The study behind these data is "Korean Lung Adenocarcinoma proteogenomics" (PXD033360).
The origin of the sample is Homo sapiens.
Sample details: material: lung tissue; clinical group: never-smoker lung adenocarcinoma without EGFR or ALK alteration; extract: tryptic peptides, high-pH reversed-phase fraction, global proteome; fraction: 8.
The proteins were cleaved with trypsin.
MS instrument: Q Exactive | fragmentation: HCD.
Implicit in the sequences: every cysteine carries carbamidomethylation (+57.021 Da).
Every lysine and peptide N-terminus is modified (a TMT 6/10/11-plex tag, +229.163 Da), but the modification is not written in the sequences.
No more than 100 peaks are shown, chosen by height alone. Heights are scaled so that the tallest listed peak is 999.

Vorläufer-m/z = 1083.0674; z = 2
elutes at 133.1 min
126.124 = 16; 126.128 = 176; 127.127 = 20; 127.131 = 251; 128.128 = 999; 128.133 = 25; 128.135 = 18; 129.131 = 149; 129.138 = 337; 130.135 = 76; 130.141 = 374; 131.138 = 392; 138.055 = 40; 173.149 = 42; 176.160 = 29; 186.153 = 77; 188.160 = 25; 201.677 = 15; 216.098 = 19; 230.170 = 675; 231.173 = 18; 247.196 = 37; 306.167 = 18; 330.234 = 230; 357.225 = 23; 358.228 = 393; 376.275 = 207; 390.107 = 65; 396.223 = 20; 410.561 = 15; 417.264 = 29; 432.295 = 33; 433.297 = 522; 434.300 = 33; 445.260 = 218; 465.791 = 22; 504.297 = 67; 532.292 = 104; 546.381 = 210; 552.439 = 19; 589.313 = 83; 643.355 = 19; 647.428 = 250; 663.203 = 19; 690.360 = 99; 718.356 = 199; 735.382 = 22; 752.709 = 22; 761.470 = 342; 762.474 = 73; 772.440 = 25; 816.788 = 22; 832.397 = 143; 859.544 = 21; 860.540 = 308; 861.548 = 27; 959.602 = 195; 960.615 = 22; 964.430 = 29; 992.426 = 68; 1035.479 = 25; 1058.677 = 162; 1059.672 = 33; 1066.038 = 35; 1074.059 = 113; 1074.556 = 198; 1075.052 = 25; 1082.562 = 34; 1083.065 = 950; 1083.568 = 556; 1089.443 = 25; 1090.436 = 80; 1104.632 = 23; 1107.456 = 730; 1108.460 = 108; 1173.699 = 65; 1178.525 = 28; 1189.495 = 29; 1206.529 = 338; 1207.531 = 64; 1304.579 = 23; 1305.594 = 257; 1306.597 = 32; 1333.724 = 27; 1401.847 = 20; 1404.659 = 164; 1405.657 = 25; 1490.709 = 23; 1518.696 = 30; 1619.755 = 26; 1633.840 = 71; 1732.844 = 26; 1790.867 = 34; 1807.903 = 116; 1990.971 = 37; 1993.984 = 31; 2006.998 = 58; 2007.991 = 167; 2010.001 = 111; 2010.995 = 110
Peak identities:
  376.275 y1 +K
  433.297 y2 +G
  546.381 y3 +L
  647.428 y4 +T
  761.470 y5 +N
  860.540 y6 +V
  959.602 y7 +V
  1058.677 y8 +V
  1173.699 y9 +D
  1333.724 y10 +C
  1633.840 y13 +GEN
  1807.903 y15 +SS
  358.228 b1 +Q
  445.260 b2 +S
  532.292 b3 +S
  589.313 b4 +G
  718.356 b5 +E
  832.397 b6 +N
  992.426 b7 +C
  1107.456 b8 +D
  1206.529 b9 +V
  1305.594 b10 +V
  1404.659 b11 +V
  1518.696 b12 +N
  1619.755 b13 +T
  1732.844 b14 +L
  1790.867 y15-NH3
  1089.443 b8-H2O
  1090.436 b8-NH3
  1189.495 b9-NH3
  330.234 a1
  417.264 a2
  504.297 a3
  690.360 a5
  964.430 a7
  1178.525 a9
  1490.709 a12
  1074.059 precursor-H2O²⁺
  1074.556 precursor-NH3²⁺
  1083.065 precursor²⁺
  216.098 internal NT
  390.107 internal NCD
  230.170 tag ion
  126.124 reporter
  126.128 reporter
  127.127 reporter
  127.131 reporter
  128.128 reporter
  128.133 reporter
  128.135 reporter
  129.131 reporter
  129.138 reporter
  130.135 reporter
  130.141 reporter
  131.138 reporter
  231.173 tag ion+i
  434.300 y2+i
  762.474 y5+i
  861.548 y6+i
  1059.672 y8+i
  1075.052 precursor-NH3²⁺+i
  1083.568 precursor²⁺+i
  1108.460 b8+i
  1207.531 b9+i
  1306.597 b10+i
  1405.657 b11+i
Peptide call: QSSGENCDVVVNTLGK (prob. 99%)
Modifications: only the fixed ones; Chemical formula: C84[13C]8H155N23[15N]2O32S; Calculated monoisotopic mass: 2164.1200 Da; Mass error: +0.1 ppm; Cleavages seen: 15 of 15; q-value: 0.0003; Protein match: Polymeric immunoglobulin receptor (PIGR, P01833); Observed mass: 2164.120 Da